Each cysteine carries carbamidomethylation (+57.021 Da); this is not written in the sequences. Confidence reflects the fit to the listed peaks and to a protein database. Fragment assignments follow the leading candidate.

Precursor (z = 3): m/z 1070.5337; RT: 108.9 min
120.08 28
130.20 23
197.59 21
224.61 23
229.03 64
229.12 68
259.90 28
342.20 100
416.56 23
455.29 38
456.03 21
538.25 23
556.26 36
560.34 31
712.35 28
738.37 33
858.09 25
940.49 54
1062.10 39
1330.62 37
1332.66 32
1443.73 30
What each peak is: 560.34 -> y6, 1330.62 -> y12, 1443.73 -> y13 +L, 229.12 -> b2 +DI, 342.20 -> b3 +L, 455.29 -> b4 +L, 940.49 -> b8, 556.26 -> internal-PLDTE, 120.08 -> F immonium
Best hit: DILLCDPIPLDTEVTALSEDEYFSAGVVK - 90%
Elemental formula: C143H225N31O50S | Calculated mass: 3208.5737 Da | Matched intensity: 52% | Cleavages seen: 7 of 28 | Precursor neutral mass: 3208.579 Da

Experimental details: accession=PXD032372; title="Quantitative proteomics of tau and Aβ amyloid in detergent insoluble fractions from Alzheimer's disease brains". The biological source of the sample is Homo sapiens. Experimental condition: material: frontal cortex; clinical group: Alzheimer's disease. Digestion: trypsin. Tandem mass spectra were obtained on Orbitrap Eclipse by means of HCD fragmentation.